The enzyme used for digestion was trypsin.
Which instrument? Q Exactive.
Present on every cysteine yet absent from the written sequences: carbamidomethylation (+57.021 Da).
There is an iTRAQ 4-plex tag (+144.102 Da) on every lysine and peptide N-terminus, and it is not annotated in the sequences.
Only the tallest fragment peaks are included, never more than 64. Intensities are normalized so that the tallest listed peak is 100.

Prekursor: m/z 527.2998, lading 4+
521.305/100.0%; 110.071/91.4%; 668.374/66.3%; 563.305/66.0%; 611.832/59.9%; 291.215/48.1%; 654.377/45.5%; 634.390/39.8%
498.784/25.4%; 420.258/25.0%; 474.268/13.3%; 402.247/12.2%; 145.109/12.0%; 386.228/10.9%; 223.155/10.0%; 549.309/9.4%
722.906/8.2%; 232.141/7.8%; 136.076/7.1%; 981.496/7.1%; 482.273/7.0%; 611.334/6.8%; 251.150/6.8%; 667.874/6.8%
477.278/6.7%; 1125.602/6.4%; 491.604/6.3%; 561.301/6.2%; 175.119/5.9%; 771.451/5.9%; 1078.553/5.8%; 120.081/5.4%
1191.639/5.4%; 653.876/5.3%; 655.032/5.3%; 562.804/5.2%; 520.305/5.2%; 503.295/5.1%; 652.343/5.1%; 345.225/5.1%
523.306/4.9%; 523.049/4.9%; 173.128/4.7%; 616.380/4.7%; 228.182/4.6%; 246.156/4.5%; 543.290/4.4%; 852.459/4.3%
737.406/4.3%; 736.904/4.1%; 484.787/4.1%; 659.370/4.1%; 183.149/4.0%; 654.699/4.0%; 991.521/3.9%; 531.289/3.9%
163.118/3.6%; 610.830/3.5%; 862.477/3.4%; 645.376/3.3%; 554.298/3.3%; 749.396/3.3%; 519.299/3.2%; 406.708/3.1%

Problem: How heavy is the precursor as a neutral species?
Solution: 2105.170 Da. Working: subtract the proton mass 1.00728 from the m/z, then multiply by 4.

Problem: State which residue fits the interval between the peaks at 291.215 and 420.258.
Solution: The gap equals 129.043 and corresponds to glutamate (E), which has a residue mass of 129.043.

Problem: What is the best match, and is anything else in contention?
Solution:
1. SLESYKEPLHITEK 99%

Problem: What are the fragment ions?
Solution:
110.071 H immonium
136.076 Y immonium
145.109 whole tag
223.155 internal LH-CO
232.141 b1
251.150 internal LH
291.215 y1
345.225 b2
386.228 y5^2+
402.247 y2-H2O
420.258 y2
474.268 b3
491.604 b10^3+
498.784 b6^2+
503.295 y3-H2O
521.305 y3
523.049 prec-NH3^4+
543.290 b4-H2O
554.298 b7-H2O^2+
561.301 b4
563.305 b7^2+
611.832 b8^2+
616.380 y4-H2O
634.390 y4
652.343 internal ESYK
659.370 b9-H2O^2+
668.374 b9^2+
736.904 b10^2+
737.406 b10^2+ isotope
771.451 y5
1125.602 b7